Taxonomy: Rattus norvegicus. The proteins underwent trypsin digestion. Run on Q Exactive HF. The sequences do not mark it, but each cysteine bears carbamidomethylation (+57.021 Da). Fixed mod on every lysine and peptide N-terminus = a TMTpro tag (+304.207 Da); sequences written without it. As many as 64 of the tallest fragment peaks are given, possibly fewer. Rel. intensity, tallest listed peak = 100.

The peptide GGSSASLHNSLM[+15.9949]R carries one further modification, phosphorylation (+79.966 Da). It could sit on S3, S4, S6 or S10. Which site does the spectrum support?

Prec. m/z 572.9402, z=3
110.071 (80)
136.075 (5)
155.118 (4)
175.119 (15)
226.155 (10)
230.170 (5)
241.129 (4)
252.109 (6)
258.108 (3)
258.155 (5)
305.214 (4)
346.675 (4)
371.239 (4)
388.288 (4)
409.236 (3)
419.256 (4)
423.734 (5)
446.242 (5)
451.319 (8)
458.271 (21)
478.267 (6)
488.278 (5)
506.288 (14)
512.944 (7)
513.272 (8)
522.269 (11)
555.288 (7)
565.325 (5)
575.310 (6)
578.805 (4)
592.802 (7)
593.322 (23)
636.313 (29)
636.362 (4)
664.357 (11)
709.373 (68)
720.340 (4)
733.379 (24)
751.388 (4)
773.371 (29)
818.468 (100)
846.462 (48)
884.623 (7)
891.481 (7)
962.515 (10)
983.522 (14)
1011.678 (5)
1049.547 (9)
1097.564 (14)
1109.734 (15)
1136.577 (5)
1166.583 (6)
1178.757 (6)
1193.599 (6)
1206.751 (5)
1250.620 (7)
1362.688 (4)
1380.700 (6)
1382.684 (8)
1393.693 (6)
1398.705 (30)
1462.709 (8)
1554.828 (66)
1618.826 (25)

For b4 at 593.322 and b5 at 664.357, S6 gives a match and placement on S4 gives none. Looking at b3 at 506.288, b4 at 593.322 and b5 at 664.357, the match is with S6, not with S3. y4 at 522.269, y5 at 636.313 and y6 at 773.371 will fit S6 but will not fit S10. The site is S6: GGSSAS[+79.9663]LHNSLM[+15.9949]R.

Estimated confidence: very high, 99%
Identified fragments:
| m/z | ion |
|---|---|
| 175.119 | y1 |
| 522.269 | y4 |
| 636.313 | y5 |
| 773.371 | y6 |
| 419.256 | b2 |
| 506.288 | b3 |
| 593.322 | b4 |
| 664.357 | b5 |
| 258.155 | y2-64 |
| 371.239 | y3-64 |
| 458.271 | y4-64 |
| 709.373 | y6-64 |
| 488.278 | b3-18 |
| 575.310 | b4-18 |
| 733.379 | b6-98 |
| 846.462 | b7-98 |
| 983.522 | b8-98 |
| 1097.564 | b9-98 |
| 592.802 | b10-98(2+) |
| 565.325 | a4 |
| 636.362 | a5 |
| 110.071 | imm H |
| 305.214 | intact tag |